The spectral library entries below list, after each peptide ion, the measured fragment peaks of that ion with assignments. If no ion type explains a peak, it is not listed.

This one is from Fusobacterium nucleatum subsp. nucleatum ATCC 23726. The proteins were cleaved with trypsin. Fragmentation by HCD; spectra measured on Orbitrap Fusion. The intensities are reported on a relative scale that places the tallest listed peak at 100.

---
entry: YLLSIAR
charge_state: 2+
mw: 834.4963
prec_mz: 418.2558
mz: [112.09,136.08,158.09,173.13,175.12,185.13,199.18,201.12,227.18,229.13,246.16,249.16,272.16,277.16,296.20,314.21,342.21,359.24,429.25,446.27,541.35,559.36,672.44]
int: [2,100,6,6,22,2,4,11,2,14,4,39,3,6,6,3,4,4,2,25,4,45,11]
ann: ["imm(R-NH3)","imm(Y)","y1-NH3","int. LS-CO","y1","int. IA","int. LL-CO","int. LS","int. LL","y2-NH3","y2","a2","int. SIA","b2","int. LLS-H2O","int. LLS","y3-NH3","y3","y4-NH3","y4","y5-H2O","y5","y6"]
Confidence in the match: almost certain

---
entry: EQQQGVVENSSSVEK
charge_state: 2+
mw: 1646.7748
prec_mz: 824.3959
mz: [147.11,229.12,240.10,257.12,258.11,258.15,276.16,368.16,462.26,496.22,549.29,553.24,636.32,686.84,750.36,879.41,978.47,1077.54,1134.56,1245.60]
int: [16,17,100,43,16,20,17,49,25,14,17,45,27,16,39,62,89,21,76,21]
ann: ["y1","int. VE","b2-H2O","int. QQ","b2","y2-H2O","y2","b3-H2O","y4","b4-H2O","y5","b5-H2O","y6","y13-H2O 2+","y7","y8","y9","y10","y11","y12-NH3"]
Confidence in the match: almost certain

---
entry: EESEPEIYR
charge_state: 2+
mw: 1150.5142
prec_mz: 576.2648
mz: [136.08,175.12,199.07,215.14,217.08,227.10,231.10,241.08,243.13,259.09,328.11,338.18,339.19,451.27,580.31,677.36,788.40,893.44]
int: [9,20,15,18,14,16,21,13,11,10,12,12,19,18,14,100,6,30]
ann: ["imm(Y)","y1","int. ES-H2O","int. EI-CO","int. ES","int. EP","a2","b2-H2O","int. EI","b2","b3-H2O","y2","y5 2+","y3","y4","y5","y6-H2O","y7"]
Confidence in the match: almost certain